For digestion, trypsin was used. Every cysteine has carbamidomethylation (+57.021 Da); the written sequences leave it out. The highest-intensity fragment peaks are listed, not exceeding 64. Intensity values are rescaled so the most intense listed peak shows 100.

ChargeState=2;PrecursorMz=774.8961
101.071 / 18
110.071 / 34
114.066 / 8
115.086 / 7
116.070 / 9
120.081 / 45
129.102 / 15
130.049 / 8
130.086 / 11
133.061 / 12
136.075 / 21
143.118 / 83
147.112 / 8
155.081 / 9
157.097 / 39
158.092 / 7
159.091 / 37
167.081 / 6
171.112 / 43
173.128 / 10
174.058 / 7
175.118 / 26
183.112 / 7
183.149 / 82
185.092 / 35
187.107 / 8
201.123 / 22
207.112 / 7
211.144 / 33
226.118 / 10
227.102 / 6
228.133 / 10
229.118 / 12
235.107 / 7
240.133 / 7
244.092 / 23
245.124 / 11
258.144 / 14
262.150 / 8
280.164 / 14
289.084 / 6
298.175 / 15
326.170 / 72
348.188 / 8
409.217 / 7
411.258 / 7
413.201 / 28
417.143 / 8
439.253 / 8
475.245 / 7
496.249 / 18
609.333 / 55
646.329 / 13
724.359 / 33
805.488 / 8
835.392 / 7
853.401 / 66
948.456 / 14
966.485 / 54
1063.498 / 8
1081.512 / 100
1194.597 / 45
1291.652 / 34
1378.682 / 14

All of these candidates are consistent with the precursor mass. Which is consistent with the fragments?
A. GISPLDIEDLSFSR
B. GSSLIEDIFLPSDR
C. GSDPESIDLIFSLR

Best fit: A
Matched fragment ions of the b and y series: 15 for A, 1 for B and 1 for C.

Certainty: 0.99
Interpreted peaks: imm(F) (120.08) | a2 (143.12) | int SP-CO (157.10) | y1-NH3 (158.09) | int SP-H2O (167.08) | b2 (171.11) | int IS-CO (173.13) | y1 (175.12) | int IS-H2O (183.11) | int PL-CO (183.15) | int SP (185.09) | int IS (201.12) | int SF-CO (207.11) | int PL (211.14) | int LD (229.12) | int SF (235.11) | b3-H2O (240.13) | y2-NH3 (245.12) | b3 (258.14) | y2 (262.15) | int ISP-H2O (280.16) | int ISP (298.18) | int PLD (326.17) | int LSF (348.19) | y3 (409.22) | int ISPL (411.26) | int SPLD (413.20) | int PLDI (439.25) | y4 (496.25) | y5 (609.33) | y11^2 (646.33) | y6 (724.36) | y7-H2O (835.39) | y7 (853.40) | y8 (966.49) | y9-H2O (1063.50) | y9 (1081.51) | y10 (1194.60) | y11 (1291.65) | y12 (1378.68)